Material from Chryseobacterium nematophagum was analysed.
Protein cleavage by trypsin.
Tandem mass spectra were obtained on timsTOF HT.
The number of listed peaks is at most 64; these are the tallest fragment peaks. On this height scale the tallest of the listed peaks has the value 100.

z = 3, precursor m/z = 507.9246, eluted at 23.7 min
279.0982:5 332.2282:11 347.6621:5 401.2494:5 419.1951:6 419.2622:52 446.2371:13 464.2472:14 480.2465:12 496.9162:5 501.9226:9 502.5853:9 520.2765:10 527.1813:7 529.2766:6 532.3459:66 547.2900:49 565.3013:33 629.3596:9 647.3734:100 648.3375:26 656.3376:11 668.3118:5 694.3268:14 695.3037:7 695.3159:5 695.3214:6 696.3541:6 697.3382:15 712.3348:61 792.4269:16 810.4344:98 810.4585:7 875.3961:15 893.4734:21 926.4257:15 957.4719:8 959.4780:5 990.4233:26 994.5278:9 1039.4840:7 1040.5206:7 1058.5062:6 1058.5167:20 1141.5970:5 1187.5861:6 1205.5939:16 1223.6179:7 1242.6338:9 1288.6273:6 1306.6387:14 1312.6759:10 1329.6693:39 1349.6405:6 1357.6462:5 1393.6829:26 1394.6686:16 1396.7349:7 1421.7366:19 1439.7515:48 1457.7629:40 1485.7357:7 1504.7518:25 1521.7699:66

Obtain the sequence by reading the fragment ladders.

The precursor at m/z 507.9246 with charge 3+ has a neutral mass of 1520.752 Da.

Here is the y series, read from the C-terminus and starting from water plus a proton (19.018):
y ion 332.2282: +313.2104 = a gap (residues unknown)
y ion 419.2622: +87.0340 = S
y ion 532.3459: +113.0837 = L/I
y ion 647.3734: +115.0275 = D
y ion 810.4344: +163.0610 = Y
y ion 957.4719: +147.0375 = M(+15.99)
y ion 1058.5167: +101.0448 = T
y ion 1205.5939: +147.0772 = F
y ion 1306.6387: +101.0448 = T
y ion 1393.6829: +87.0442 = S
MH+ - last y ion: 128.08 = K

b ladder, starting at 1.007 for a proton, read from the N-terminus:
b ion 464.2472: +463.2399 = a gap (residues unknown)
b ion 565.3013: +101.0541 = T
b ion 712.3348: +147.0335 = M(+15.99)
b ion 875.3961: +163.0613 = Y
b ion 990.4233: +115.0272 = D

Result: KSTFTM(+15.99)YDLS<313.2104>, incomplete where a mass is shown. Read L as L or I.

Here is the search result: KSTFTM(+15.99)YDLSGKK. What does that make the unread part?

Gap 313.2104 -> GKK (313.211)
Peptide mass: 1520.754 Da (calculated).

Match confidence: 99%
Ion assignments: 279.0982 -> int. YD | 332.2282 -> y3 | 347.6621 -> b6-H2O²⁺ | 401.2494 -> y4-H2O | 419.2622 -> y4 | 446.2371 -> b4-H2O | 464.2472 -> b4 | 501.9226 -> prec-H2O³⁺ | 527.1813 -> int. TM(+15.99)YD | 532.3459 -> y5 | 547.2900 -> b5-H2O | 565.3013 -> b5 | 629.3596 -> y6-H2O | 647.3734 -> y6 | 648.3375 -> b6-CH4SO | 694.3268 -> b6-H2O | 695.3037 -> b6-NH3 | 697.3382 -> y12²⁺ | 712.3348 -> b6 | 792.4269 -> y7-H2O | 810.4344 -> y7 | 875.3961 -> b7 | 893.4734 -> y8-CH4SO | 926.4257 -> b8-CH4SO | 957.4719 -> y8 | 990.4233 -> b8 | 994.5278 -> y9-CH4SO | 1040.5206 -> y9-H2O | 1058.5167 -> y9 | 1141.5970 -> y10-CH4SO | 1187.5861 -> y10-H2O | 1205.5939 -> y10 | 1242.6338 -> y11-CH4SO | 1288.6273 -> y11-H2O | 1306.6387 -> y11 | 1329.6693 -> y12-CH4SO | 1357.6462 -> b12-H2O | 1393.6829 -> y12 | 1521.7699 -> prec